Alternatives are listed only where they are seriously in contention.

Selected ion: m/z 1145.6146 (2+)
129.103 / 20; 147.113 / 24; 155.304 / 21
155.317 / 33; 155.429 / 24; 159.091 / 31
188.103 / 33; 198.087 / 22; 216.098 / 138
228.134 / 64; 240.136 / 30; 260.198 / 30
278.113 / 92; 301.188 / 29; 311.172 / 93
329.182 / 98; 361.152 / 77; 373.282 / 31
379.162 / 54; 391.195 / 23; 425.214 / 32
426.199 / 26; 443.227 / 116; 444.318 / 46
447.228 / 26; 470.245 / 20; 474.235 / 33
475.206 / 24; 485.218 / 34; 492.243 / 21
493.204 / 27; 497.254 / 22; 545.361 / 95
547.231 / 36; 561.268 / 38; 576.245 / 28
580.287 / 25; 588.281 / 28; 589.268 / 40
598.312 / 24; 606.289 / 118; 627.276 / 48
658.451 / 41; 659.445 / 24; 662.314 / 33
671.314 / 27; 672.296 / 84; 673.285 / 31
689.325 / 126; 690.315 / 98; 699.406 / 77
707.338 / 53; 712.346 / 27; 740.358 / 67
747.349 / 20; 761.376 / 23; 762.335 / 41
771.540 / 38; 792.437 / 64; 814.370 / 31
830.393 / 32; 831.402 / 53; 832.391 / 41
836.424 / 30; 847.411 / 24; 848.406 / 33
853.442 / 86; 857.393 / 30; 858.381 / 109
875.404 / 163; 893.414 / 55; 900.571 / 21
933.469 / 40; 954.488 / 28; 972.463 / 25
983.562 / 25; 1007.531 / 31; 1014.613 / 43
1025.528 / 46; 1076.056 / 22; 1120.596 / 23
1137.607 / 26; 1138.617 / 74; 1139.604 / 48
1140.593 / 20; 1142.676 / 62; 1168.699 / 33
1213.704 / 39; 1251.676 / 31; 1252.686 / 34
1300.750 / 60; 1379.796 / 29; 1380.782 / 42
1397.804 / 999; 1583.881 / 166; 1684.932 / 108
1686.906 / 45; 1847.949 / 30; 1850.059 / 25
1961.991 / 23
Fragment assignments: 129.103 is y1-H2O+, 147.113 is y1+, 159.091 is W immonium, 188.103 is a2+, 198.087 is b2-H2O+, 216.098 is b2+, 228.134 is internal IN, 260.198 is y2+, 278.113 is internal NY, 301.188 is a3+, 311.172 is b3-H2O+, 329.182 is b3+, 361.152 is internal NYT-H2O, 373.282 is y3+, 379.162 is internal NYT, 391.195 is internal INY, 425.214 is b4-H2O+, 426.199 is b4-NH3+, 443.227 is b4+, 444.318 is y4+, 492.243 is internal TINY, 545.361 is y5+, 588.281 is b5-H2O+, 589.268 is b5-NH3+, 606.289 is b5+, 627.276 is internal PSAQNE, 658.451 is y6+, 689.325 is b6-H2O+, 690.315 is b6-NH3+, 699.406 is y13++, 707.338 is b6+, 771.540 is y7+, 792.437 is y14++, 875.404 is b7-H2O+, 893.414 is b7+, 900.571 is y8+, 972.463 is b8-H2O+, 1014.613 is y9+, 1142.676 is y10+, 1213.704 is y11+, 1300.750 is y12+, 1379.796 is y13-H2O+, 1380.782 is y13-NH3+, 1397.804 is y13+, 1583.881 is y14+, 1684.932 is y15+
Top hit: NTINYTWPSAQNELITALLK
How sure: very strong, 99%
Alternative assignments: none found
Precursor error: +6.2 ppm
Explained intensity: 66%
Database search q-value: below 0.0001
Protein: Uncharacterized protein (Celly_2342, F0RGV7)
Protein positions: 251-270
Taxon: Cellulophaga lytica
Precursor neutral mass: 2289.215 Da

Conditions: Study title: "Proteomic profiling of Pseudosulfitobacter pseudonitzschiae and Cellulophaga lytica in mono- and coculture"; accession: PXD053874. Organisms in this study: Cellulophaga lytica and Pseudosulfitobacter pseudonitzschiae. Recorded for this sample: material: cells from agar colonies; medium: RMAR agar (1.2% agar). The peptides result from digestion with trypsin. Run on Orbitrap Exploris 480, fragmented with HCD.